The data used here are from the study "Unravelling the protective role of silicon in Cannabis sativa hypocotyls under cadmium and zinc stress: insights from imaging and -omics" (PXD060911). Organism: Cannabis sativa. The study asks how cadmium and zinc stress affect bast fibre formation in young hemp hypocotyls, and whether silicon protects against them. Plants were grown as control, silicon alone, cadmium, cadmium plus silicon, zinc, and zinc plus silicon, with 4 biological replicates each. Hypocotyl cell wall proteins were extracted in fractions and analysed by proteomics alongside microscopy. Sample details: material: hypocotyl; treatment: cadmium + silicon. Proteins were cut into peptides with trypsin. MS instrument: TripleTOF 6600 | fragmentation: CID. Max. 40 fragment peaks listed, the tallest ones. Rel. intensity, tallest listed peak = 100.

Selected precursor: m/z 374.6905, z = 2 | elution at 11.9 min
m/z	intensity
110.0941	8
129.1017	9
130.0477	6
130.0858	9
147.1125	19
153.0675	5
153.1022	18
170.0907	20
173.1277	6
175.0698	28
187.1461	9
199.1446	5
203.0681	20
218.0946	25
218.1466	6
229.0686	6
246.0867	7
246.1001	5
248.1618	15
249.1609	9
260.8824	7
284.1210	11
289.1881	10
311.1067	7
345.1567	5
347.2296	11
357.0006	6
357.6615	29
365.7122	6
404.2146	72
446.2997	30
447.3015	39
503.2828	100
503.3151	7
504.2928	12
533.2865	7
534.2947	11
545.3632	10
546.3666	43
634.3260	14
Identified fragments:
147.1125	y1
218.1466	y2
289.1881	y3
404.2146	y4
503.2828	y5
634.3260	y6
246.0867	b2
345.1567	b3
129.1017	y1-H2O
130.0858	y1-NH3
229.0686	b2-NH3
218.0946	a2
Match: NMVDAAK
Match confidence: 99%
Modified residues: none
Formula: C30H53N9O11S
Calculated monoisotopic mass: 747.3585 Da
Matched intensity: 42%
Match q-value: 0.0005